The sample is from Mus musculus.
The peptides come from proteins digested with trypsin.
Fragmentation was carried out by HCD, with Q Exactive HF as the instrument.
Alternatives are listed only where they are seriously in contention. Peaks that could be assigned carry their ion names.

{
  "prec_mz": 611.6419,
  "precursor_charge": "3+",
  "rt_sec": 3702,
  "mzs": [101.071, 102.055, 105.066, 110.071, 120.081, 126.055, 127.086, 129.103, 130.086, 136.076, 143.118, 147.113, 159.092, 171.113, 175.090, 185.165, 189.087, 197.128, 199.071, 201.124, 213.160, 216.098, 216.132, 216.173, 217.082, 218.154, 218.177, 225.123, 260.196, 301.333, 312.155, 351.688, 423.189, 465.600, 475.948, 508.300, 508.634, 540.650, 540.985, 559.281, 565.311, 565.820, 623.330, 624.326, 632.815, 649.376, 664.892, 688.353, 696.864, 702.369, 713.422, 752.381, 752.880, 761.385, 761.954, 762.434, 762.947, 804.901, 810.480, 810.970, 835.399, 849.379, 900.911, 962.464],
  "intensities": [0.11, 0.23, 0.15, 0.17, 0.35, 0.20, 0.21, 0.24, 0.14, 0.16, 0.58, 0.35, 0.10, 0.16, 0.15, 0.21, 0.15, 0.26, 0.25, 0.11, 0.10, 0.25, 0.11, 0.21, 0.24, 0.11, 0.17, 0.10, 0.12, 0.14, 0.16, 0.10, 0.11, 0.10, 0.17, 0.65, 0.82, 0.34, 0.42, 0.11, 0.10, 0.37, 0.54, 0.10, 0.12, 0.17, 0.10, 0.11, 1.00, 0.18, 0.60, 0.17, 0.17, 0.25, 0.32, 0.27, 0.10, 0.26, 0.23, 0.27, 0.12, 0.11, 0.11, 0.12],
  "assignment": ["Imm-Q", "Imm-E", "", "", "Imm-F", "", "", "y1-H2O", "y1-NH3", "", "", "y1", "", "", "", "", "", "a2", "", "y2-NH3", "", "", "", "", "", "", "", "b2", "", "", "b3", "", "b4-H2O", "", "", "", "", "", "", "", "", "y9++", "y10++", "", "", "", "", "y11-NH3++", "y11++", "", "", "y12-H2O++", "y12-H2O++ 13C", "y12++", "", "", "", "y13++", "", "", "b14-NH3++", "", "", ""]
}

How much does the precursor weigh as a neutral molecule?
1831.904 Da, i.e. (m/z − 1.00728) × 3.

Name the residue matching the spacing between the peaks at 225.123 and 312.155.
Subtraction gives 87.032, which matches the residue mass of serine (S) (87.032).

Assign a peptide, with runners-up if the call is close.
(-17.03)-QLSEFDTEREQLRAK
Match probability: 0.99
Other possibilities: none

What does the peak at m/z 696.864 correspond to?
The signal at m/z 696.864 corresponds to y11++, namely the last 11 residues (FDTEREQLRAK), charge 2+.